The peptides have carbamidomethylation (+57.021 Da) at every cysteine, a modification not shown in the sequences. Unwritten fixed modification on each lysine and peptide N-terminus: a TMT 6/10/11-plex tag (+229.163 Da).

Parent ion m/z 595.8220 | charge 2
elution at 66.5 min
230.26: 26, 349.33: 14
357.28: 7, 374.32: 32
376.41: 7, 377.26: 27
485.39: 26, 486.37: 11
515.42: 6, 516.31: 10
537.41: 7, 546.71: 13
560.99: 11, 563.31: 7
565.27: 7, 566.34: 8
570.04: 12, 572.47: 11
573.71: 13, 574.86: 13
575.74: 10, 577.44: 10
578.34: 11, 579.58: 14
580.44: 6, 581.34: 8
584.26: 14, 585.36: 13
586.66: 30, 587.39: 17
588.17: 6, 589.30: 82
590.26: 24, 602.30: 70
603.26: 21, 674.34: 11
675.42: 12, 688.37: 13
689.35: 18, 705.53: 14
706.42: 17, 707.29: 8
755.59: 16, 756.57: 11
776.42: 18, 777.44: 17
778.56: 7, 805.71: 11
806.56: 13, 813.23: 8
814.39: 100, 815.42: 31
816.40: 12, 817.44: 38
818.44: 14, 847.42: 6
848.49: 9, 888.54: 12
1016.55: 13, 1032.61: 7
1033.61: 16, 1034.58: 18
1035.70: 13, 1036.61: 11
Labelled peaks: y7+ (814.39); b3+ (589.30); y5+ (602.30); b5+ (817.44); y3+ (374.32); y7+ M+1 (815.42); b1+ (377.26); b3+ M+1 (590.26); y5+ M+1 (603.26); a1+ (349.33); b5+ M+1 (818.44); b7+ (1016.55); b4+ (688.37); b6+ (888.54); y3-NH3+ (357.28)
Putative peptide: FPDVEAQR (confident, 98%)
Mods: only the fixed ones | Explained intensity: 45% | Bonds covered: 6 of 7 | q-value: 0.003 | Protein match: tRNA wybutosine-synthesizing protein 4 (LCMT2, O60294) | Residues: 248-255 | Species: Homo sapiens | Neutral mass: 1189.629 Da

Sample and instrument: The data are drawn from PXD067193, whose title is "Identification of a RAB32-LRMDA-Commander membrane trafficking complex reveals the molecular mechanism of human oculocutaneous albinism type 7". The sample under study is from Homo sapiens. Sample details: material: GFP-trap pulldown from cultured cells; treatment: GFP-trap pull-down; method: TMT 10plex, high-pH fractionated, SPS-MS3, Proteome Discoverer result file. Peptides were produced with trypsin as the protease. MS/MS fragmentation: CID. Fragments were measured at unit resolution, so match them within 0.5 m/z.